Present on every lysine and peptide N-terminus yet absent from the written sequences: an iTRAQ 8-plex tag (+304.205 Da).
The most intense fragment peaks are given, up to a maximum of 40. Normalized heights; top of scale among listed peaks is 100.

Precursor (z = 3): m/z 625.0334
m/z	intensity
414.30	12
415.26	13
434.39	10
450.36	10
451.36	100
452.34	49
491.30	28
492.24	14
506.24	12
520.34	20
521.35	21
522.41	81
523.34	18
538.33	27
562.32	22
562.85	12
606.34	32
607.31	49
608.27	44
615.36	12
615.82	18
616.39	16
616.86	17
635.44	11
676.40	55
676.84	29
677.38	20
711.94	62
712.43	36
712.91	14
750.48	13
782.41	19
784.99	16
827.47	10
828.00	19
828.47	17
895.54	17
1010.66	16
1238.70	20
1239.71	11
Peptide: SLNYIDLDLAK
Reliability: 99%
Monoisotopic mass: 1872.0818 Da | Precursor error: -1.8 ppm | Backbone bonds with an ion: 7 of 10 | Protein: Insulin receptor substrate 1 (Irs1, P35569) | Position in protein: 1170-1180
Explained peaks: 451.36: y1; 522.41: y2; 635.44: y3; 750.48: y4; 782.41: b4; 895.54: b5; 1010.66: b6; 562.32: b7(2+); 1238.70: b8; 676.40: b9(2+); 711.94: b10(2+); 434.39: y1-17; 523.34: y2 iso1; 1239.71: b8 iso1

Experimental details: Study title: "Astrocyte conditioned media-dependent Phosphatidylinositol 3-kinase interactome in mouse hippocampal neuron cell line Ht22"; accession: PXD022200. organism=Mus musculus. Light formalin crosslinking, p85 PI3K immunoprecipitation, urea denaturation, TCEP/4-vinylpyridine, trypsin digest, iTRAQ 8plex, pooled; C18 pH 2 cleanup plus high-pH RP fractions; 260-min nano-LC C18, Orbitrap Fusion SPS-MS3 reporter quantification. Sample details: strain: Ht22; material: cells; extract: PI3K p85 immunoprecipitate; mixed channels: astrocyte conditioned media x3, cell-free media x3, blocking-peptide negative control. The protease used was trypsin. The instrument was Orbitrap Fusion, and the fragmentation method was CID. Low-resolution MS/MS; allow 0.5 m/z on fragment masses.